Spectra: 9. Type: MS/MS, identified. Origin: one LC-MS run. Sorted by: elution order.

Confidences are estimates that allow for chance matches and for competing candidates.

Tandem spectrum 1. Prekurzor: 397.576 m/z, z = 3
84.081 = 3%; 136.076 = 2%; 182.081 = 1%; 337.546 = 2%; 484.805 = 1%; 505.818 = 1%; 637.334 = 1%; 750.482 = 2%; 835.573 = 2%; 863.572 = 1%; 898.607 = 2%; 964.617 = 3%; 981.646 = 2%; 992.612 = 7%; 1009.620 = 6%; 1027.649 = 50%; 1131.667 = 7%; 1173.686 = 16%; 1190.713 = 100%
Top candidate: RIRKGRIEY (prob. 90%)
Calculated monoisotopic mass: 1189.7044 Da
Source protein: Chromobox protein homolog 6 (CBX6, O95503)
Peak annotations: precursor = 1190.713, b_8-NH3 = 992.612, b_8 = 1009.620, Imm-K-NH3 = 84.081, Imm-Y = 136.076, a_8 = 981.646, b_6-NH3 = 750.482, y_1 = 182.081, b_7-NH3 = 863.572, y_5 = 637.334

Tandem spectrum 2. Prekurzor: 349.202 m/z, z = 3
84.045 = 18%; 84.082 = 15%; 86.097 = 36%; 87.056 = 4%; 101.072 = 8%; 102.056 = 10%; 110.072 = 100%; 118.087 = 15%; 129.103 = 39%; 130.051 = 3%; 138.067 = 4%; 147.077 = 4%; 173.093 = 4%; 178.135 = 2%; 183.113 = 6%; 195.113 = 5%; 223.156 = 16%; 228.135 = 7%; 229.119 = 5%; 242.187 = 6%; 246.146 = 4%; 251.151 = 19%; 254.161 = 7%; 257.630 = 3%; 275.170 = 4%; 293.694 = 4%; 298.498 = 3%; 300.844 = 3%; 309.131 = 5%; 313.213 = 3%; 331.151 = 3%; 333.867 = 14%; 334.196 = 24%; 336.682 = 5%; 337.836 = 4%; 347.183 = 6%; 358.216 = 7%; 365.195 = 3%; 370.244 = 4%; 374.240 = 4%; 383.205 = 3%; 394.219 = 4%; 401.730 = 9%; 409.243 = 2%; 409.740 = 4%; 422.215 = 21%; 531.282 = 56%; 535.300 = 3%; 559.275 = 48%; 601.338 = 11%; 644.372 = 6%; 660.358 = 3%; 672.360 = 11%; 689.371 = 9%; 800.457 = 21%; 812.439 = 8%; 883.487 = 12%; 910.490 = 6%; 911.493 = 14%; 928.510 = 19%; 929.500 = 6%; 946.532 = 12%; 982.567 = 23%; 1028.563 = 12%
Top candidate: HLNGHIKQV (prob. 99%)
Calculated monoisotopic mass: 1044.5829 Da
Source protein: POZ-, AT hook-, and zinc finger-containing protein 1 (PATZ1, Q9HBE1)
Peak annotations: Imm-H = 110.072, a_5 = 531.282, b_5 = 559.275, Imm-L/I = 86.097, b_4 = 422.215, b_7 = 800.457, b_2 = 251.151, b_8 = 928.510, Imm-Q-NH3 = 84.045, a_2 = 223.156, y_1 = 118.087, Imm-K-NH3 = 84.082, b_8-NH3 = 911.493, b_6 = 672.360, Imm-Q = 101.072, y_2-H2O = 228.135, int. IK = 242.187, b_3-H2O = 347.183, int. NGH = 309.131, y_2-NH3 = 229.119, b_6^2 = 336.682, y_2 = 246.146, Imm-N = 87.056, y_3 = 374.240, a_4 = 394.219, int. IKQ = 370.244, b_3 = 365.195

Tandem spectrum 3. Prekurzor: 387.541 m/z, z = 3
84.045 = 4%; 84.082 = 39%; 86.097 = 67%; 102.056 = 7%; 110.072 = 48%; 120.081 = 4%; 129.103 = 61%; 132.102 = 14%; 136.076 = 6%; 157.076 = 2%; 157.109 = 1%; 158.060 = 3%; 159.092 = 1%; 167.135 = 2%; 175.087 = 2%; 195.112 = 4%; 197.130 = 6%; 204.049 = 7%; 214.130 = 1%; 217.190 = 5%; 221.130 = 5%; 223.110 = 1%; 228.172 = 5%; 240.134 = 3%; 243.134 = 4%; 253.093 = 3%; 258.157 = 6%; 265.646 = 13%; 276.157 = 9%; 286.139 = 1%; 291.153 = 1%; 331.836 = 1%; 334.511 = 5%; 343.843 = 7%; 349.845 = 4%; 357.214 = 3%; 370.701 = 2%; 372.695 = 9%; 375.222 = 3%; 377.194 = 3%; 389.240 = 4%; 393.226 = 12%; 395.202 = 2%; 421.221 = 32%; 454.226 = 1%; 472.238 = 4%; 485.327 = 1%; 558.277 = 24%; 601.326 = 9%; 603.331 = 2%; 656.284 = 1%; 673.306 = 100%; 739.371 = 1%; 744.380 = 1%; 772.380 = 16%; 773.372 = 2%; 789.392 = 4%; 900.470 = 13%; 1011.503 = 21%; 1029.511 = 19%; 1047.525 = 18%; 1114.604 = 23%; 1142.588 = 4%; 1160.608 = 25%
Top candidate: RTYHDVKEI (prob. 99%)
Calculated monoisotopic mass: 1159.5986 Da
Source protein: Protein associated with UVRAG as autophagy enhancer (RUBCNL, Q9H714)
Peak annotations: b_5 = 673.306, Imm-L/I = 86.097, Imm-H = 110.072, Imm-K-NH3 = 84.082, b_3 = 421.221, precursor = 1160.608, b_4 = 558.277, b_8-H2O = 1011.503, b_8 = 1029.511, b_6 = 772.380, y_1 = 132.102, b_7 = 900.470, a_3 = 393.226, Imm-E = 102.056, Imm-Y = 136.076, b_2 = 258.157, int. VK = 228.172, y_2-H2O = 243.134, Imm-E-H2O = 84.045, int. DVKE = 472.238, y_3 = 389.240, int. VKE = 357.214, int. HD = 253.093, y_6^2 = 370.701, y_5 = 603.331, b_5-NH3 = 656.284, a_6 = 744.380

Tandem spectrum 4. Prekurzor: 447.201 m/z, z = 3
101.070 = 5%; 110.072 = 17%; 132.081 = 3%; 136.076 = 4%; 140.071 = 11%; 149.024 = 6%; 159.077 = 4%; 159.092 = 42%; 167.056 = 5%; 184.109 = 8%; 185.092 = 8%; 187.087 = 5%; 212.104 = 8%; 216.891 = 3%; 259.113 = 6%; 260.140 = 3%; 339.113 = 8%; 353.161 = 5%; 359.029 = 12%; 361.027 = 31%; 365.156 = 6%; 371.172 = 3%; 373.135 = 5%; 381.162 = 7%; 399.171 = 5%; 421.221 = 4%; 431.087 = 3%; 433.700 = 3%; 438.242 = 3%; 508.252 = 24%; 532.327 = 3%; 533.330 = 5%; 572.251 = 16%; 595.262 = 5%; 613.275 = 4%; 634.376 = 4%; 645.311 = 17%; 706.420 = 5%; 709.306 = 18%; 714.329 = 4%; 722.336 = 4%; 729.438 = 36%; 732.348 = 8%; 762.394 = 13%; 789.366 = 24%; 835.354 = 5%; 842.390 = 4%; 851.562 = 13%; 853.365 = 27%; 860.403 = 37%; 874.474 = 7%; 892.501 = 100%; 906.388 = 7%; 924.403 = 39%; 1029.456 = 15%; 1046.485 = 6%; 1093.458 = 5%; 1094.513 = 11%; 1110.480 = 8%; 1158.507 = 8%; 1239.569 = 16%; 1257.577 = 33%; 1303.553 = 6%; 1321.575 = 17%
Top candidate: QTWAGSHSM[Oxidation]RY (prob. 99%)
Calculated monoisotopic mass: 1338.5775 Da
Source protein: HLA class I histocompatibility antigen, A alpha chain (HLA-A, P04439)
Peak annotations: Imm-W = 159.092, y_8 = 924.403, y_8-CH4SO = 860.403, y_7 = 853.365, y_7-CH4SO = 789.366, y_4-CH4SO = 508.252, y_5 = 709.306, Imm-H = 110.072, y_5-CH4SO = 645.311, y_4 = 572.251, b_10-CH4SO = 1094.513, y_9 = 1110.480, b_10 = 1158.507, y_6-CH4SO = 732.348, b_2-H2O = 212.104, y_8-H2O = 906.388, y_9-CH4SO = 1046.485, b_3-NH3 = 399.171, y_9-NH3 = 1093.458, a_1 = 101.070, y_7-H2O = 835.354, Imm-Y = 136.076, y_3-CH4SO = 421.221, b_6-H2O = 613.275

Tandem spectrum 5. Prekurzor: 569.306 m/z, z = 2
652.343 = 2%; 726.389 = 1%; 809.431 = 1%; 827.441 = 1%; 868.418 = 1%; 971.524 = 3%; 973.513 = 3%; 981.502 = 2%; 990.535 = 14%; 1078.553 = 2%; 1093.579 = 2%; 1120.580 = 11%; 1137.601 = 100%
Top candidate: RLSETRTQF (prob. 90%)
Calculated monoisotopic mass: 1136.5938 Da
Source protein: Nesprin-1 (SYNE1, Q8NF91)
Peak annotations: precursor = 1137.601, y_5 = 652.343, y_8 = 981.502, y_7 = 868.418, b_7-NH3 = 827.441, b_6-NH3 = 726.389

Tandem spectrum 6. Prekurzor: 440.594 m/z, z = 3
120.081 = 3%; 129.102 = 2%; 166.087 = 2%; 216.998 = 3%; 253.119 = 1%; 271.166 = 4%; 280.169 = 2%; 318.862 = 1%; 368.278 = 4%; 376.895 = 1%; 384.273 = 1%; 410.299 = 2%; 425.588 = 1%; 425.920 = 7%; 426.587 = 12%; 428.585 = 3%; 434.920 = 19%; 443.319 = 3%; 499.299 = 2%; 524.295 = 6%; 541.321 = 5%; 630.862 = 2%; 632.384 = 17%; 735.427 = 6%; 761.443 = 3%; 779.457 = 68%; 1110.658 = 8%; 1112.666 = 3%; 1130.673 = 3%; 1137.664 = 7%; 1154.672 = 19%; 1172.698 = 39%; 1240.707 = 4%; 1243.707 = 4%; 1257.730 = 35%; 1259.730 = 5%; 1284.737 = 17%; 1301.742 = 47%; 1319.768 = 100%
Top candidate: RLRDTRRLSF (prob. 90%)
Calculated monoisotopic mass: 1318.7582 Da
Source protein: Glutamine--tRNA ligase (QARS1, P47897)
Peak annotations: precursor = 1319.768, y_6 = 779.457, precursor-NH3^3 = 434.920, b_9 = 1154.672, b_9-NH3 = 1137.664, b_4-NH3 = 524.295, b_4 = 541.321, b_4^2 = 271.166, y_6-H2O = 761.443, Imm-F = 120.081, y_1 = 166.087, y_2 = 253.119

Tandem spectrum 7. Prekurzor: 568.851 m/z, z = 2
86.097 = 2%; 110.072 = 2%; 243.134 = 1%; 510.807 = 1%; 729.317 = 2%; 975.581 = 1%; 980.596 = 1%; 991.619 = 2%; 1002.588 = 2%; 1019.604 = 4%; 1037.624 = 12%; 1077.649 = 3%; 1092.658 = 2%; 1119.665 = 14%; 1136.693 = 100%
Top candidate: RELLRLTHV (prob. 90%)
Calculated monoisotopic mass: 1135.6826 Da
Source protein: TBC1 domain family member 16 (TBC1D16, Q8TBP0)
Peak annotations: precursor = 1136.693, b_8 = 1019.604, a_8 = 991.619, Imm-L/I = 86.097, Imm-H = 110.072, b_8-NH3 = 1002.588, y_8 = 980.596

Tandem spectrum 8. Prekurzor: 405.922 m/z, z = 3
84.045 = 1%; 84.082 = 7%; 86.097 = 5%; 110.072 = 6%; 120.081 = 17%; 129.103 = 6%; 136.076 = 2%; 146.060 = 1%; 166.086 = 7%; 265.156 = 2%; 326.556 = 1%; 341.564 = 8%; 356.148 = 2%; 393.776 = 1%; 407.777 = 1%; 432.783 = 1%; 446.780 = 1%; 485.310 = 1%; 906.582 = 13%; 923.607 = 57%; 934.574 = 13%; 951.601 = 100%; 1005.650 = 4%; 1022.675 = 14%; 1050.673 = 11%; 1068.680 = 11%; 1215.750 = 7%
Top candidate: RLKRFLHVF (prob. 90%)
Calculated monoisotopic mass: 1214.7400 Da
Source protein: E3 ubiquitin-protein ligase TRIP12 (TRIP12, Q14669)
Peak annotations: b_7 = 951.601, a_7 = 923.607, Imm-F = 120.081, a_8 = 1022.675, b_7-NH3 = 934.574, b_8 = 1050.673, precursor = 1215.750, Imm-K-NH3 = 84.082, y_1 = 166.086, Imm-H = 110.072, Imm-L/I = 86.097, y_2 = 265.156, b_6^2 = 407.777

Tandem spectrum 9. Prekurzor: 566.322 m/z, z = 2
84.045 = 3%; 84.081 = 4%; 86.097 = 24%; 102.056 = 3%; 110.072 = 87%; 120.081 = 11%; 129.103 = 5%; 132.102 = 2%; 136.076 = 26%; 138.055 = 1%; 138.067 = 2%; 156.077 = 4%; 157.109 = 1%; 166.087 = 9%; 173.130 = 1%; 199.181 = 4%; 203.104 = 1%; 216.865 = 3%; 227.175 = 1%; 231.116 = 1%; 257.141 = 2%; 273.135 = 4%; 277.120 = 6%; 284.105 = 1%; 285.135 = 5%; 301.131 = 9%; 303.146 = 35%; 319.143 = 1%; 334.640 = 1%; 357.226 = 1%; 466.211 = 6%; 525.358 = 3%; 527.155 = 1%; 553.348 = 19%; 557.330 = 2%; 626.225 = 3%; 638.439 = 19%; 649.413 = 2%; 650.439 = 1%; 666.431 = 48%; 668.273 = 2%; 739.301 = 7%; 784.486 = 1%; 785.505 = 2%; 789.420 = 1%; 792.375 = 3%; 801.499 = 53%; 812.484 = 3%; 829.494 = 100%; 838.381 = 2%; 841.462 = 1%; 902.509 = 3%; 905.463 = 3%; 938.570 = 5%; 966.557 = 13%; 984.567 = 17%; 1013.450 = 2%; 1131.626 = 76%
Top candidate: RISPVIYHF (prob. 99%)
Calculated monoisotopic mass: 1130.6237 Da
Source protein: Zinc finger TRAF-type-containing protein 1 (ZFTRAF1, P0DTL6)
Peak annotations: b_7 = 829.494, Imm-H = 110.072, a_7 = 801.499, b_6 = 666.431, y_2 = 303.146, Imm-Y = 136.076, Imm-L/I = 86.097, b_5 = 553.348, a_6 = 638.439, b_8 = 966.557, Imm-F = 120.081, int. YH = 301.131, y_1 = 166.087, y_3 = 466.211, y_2-H2O = 285.135, int. YH-CO = 273.135, b_3 = 357.226

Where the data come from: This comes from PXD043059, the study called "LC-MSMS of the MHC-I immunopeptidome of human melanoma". The sample was obtained from Homo sapiens. Recorded for this sample: extract: MHC class I immunoprecipitated peptides. No protease digestion was performed before the peptides were measured. MS used: orbitrap.